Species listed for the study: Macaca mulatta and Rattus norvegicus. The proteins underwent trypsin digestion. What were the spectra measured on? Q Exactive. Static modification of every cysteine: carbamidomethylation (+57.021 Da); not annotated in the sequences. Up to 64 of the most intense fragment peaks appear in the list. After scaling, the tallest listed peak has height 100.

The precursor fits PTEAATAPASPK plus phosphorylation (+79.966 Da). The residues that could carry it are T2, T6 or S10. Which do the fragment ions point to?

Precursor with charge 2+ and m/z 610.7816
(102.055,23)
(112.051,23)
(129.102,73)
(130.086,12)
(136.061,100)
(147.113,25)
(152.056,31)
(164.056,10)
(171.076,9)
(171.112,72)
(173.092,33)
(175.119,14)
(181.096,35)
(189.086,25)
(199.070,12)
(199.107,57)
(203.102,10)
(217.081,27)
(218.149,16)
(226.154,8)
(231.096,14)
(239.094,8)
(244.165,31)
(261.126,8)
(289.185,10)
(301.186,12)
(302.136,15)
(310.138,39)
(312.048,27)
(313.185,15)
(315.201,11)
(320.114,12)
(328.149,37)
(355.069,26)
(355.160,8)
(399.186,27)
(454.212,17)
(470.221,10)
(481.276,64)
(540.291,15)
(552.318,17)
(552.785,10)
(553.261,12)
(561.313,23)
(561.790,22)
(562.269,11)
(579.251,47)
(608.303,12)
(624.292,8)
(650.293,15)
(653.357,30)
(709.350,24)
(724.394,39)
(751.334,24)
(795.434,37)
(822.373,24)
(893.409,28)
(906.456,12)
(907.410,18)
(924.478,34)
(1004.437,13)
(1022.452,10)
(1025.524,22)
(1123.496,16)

The modification resides on S10; written in full, PTEAATAPAS[+79.9663]PK. The observation of y5 at 579.251 and y6 at 650.293 is consistent with S10 and inconsistent with T6. A modification at S10 accounts for b2 at 199.107, b3 at 328.149 and y5 at 579.251, whereas one at T2 does not.

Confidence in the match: high
Annotation: 102.06 [immonium E] | 129.10 [y1-H2O] | 130.09 [y1-NH3] | 147.11 [y1] | 171.11 [a2] | 173.09 [int AT] | 181.10 [b2-H2O] | 199.11 [b2] | 203.10 [int TE-CO] | 226.15 [y2-H2O] | 231.10 [int TE] | 244.17 [y2] | 302.14 [int TEA] | 310.14 [b3-H2O] | 313.19 [y3-H3PO4] | 328.15 [b3] | 399.19 [b4] | 470.22 [b5] | 481.28 [y5-H3PO4] | 552.32 [y6-H3PO4] | 553.26 [b6-H2O] | 561.79 [prec-H3PO4²⁺] | 579.25 [y5] | 624.29 [b7-H2O] | 650.29 [y6] | 653.36 [y7-H3PO4] | 724.39 [y8-H3PO4] | 751.33 [y7] | 795.43 [y9-H3PO4] | 822.37 [y8] | 893.41 [y9] | 924.48 [y10-H3PO4] | 1004.44 [y10-H2O] | 1022.45 [y10] | 1025.52 [y11-H3PO4] | 1123.50 [y11]